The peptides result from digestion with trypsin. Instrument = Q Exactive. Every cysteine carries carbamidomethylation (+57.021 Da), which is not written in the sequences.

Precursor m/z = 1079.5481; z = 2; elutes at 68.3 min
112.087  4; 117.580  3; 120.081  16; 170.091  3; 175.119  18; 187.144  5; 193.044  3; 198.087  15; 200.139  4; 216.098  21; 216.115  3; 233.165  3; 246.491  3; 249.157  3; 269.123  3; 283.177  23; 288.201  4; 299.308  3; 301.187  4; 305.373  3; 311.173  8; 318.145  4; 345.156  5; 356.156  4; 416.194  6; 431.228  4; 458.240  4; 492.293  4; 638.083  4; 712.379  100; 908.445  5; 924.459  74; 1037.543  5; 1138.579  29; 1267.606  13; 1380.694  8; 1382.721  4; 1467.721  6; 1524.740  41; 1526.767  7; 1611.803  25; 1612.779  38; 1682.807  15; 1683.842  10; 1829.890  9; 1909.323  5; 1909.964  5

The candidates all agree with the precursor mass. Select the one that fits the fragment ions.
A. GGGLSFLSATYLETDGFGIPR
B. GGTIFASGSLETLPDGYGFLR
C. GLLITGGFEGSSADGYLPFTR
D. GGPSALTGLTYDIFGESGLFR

(B)

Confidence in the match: almost certain
Peak annotations:
- y(1)+, 175.119
- y(2)+, 288.201
- y(4)+, 492.293
- y(6)+, 712.379
- y(8)+, 924.459
- y(9)+, 1037.543
- y(10)+, 1138.579
- y(12)+, 1380.694
- y(13)+, 1467.721
- y(14)+, 1524.740
- y(15)+, 1611.803
- y(16)+, 1682.807
- y(17)+, 1829.890
- b(3)+, 216.098
- b(3)-H2O+, 198.087
- b(4)-H2O+, 311.173
- b(5)-H2O+, 458.240
- R-NH3 immonium, 112.087
- F immonium, 120.081